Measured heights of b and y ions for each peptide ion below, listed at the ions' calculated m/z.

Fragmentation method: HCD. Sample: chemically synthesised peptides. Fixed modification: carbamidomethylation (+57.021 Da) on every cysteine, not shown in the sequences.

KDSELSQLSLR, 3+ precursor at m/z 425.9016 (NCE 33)
175.1190 470 y1
244.1292 210 b2
288.2030 160 y2
331.1612 90 b3
375.2350 999 y3
460.2038 370 b4
488.3191 919 y4
573.2878 350 b5
574.3013 30 y10^2+
616.3777 240 y5
660.3199 90 b6
703.4097 110 y6
788.3785 90 b7

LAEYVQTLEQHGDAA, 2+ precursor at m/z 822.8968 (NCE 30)
161.0921 40 y2
185.1284 869 b2
314.1711 999 b3
364.1539 280 y7^2+
470.1994 500 y5
477.2344 340 b4
576.3028 150 b5
598.2579 130 y6
666.3149 50 y12^2+
727.3005 370 y7
840.3846 360 y8
941.4323 619 y9
1069.4908 629 y10
1168.5593 519 y11
1331.6227 230 y12
1460.6652 70 y13

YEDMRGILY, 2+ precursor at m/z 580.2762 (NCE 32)
182.0812 869 y1
293.1132 290 b2
295.1652 270 y2
376.6552 40 b6^2+
408.1401 50 b3
433.1973 50 b7^2+
621.3719 120 y5
695.2817 60 b5
752.3032 170 b6
865.3873 839 b7
867.4393 999 y7
978.4713 480 b8
996.4819 420 y8

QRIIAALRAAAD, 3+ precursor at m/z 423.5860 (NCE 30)
134.0448 999 y1
205.0819 280 y2
285.1670 190 b2
398.2510 450 b3
461.8009 160 b8^2+
497.3195 220 b9^2+
503.2572 110 y5
511.3351 260 b4
532.8380 539 b10^2+
568.3566 529 b11^2+
582.3722 280 b5
616.3413 210 y6
653.4093 140 b6
687.3784 360 y7
758.4155 380 y8

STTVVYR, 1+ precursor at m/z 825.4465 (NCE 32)
175.1190 979 y1
290.1347 380 b3
338.1823 220 y2
389.2031 999 b4
437.2507 120 y3
488.2715 310 b5
536.3191 100 y4
637.3668 70 y5

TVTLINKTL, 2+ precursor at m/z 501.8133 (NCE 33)
132.1019 230 y1
201.1234 999 b2
233.1496 200 y2
302.1711 290 b3
351.2314 20 y6^2+
361.2445 290 y3
401.7553 20 y7^2+
415.2551 50 b4
475.2875 450 y4
528.3392 30 b5
588.3715 549 y5
701.4556 160 y6
770.4771 30 b7
802.5033 649 y7
871.5247 50 b8

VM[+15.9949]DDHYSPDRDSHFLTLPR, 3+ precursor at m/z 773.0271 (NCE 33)
175.1190 190 y1
247.1111 100 b2
272.1717 150 y2
362.1380 50 b3
385.2558 40 y3
477.1650 50 b4
485.7771 100 y8^2+
486.3035 180 y4
599.3875 310 y5
614.2239 100 b5
621.3411 360 y10^2+
727.3810 569 y12^2+
770.8970 989 y13^2+
786.3126 50 b13^2+
852.4286 999 y14^2+
883.5148 50 y7
920.9581 609 y15^2+
970.5469 150 y8
978.4716 220 y16^2+
1035.9850 539 y17^2+
1085.5739 50 y9

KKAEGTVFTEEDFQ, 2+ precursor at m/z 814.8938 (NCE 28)
147.0764 689 y1
257.1972 80 b2
294.1448 370 y2
328.2343 60 b3
409.1718 60 y3
457.2769 110 b4
481.7689 30 b9^2+
538.2144 60 y4
546.2902 80 b10^2+
610.8115 140 b11^2+
615.3461 120 b6
668.3250 999 b12^2+
714.4145 390 b7
741.8592 659 b13^2+
861.4828 290 b8
915.3730 50 y7
962.5306 180 b9
1091.5731 150 b10
1220.6157 140 b11
1335.6427 270 b12
1482.7111 80 b13

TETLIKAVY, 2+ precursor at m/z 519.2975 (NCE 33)
182.0812 719 y1
231.0975 999 b2
281.1496 80 y2
332.1452 250 b3
352.1867 10 y3
379.2263 20 b7^2+
445.2293 110 b4
480.2816 410 y4
558.3134 100 b5
593.3657 350 y5
686.4083 40 b6
706.4498 140 y6
757.4454 370 b7
807.4974 370 y7
856.5139 130 b8
936.5400 20 y8

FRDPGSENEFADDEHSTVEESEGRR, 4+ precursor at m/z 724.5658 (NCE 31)
175.1190 110 y1
194.6244 40 y3^2+
302.6617 80 y5^2+
304.1768 60 b2
330.6586 20 b6^2+
367.1830 60 y6^2+
388.2415 60 y3
395.1799 30 b7^2+
419.2037 230 b3
429.5410 70 y11^3+
431.7043 20 y7^2+
452.2014 90 b8^2+
472.5552 20 y12^3+
481.2385 20 y8^2+
510.8975 70 y13^3+
516.2565 20 b4
516.7227 210 b9^2+
531.7623 60 y9^2+
549.2398 80 y14^3+
572.9188 120 y15^3+
573.2780 180 b5
575.2784 230 y10^2+
590.2569 40 b10^2+
604.3162 50 y5
621.9417 120 y16^3+
625.7755 20 b11^2+
643.8078 300 y11^2+
660.3100 190 b6
664.9558 10 y17^3+
708.3291 350 y12^2+
733.3588 30 y6
765.8426 410 y13^2+
789.3526 310 b7
823.3561 619 y14^2+
858.8746 999 y15^2+
862.4013 10 y7
903.3955 230 b8
932.4088 549 y16^2+
961.4697 20 y8
996.9301 90 y17^2+
1032.4381 320 b9
1053.9515 60 y18^2+
1149.5494 10 y10
1179.5065 30 b10
1250.5437 10 b11
1365.5706 20 b12
1480.5975 10 b13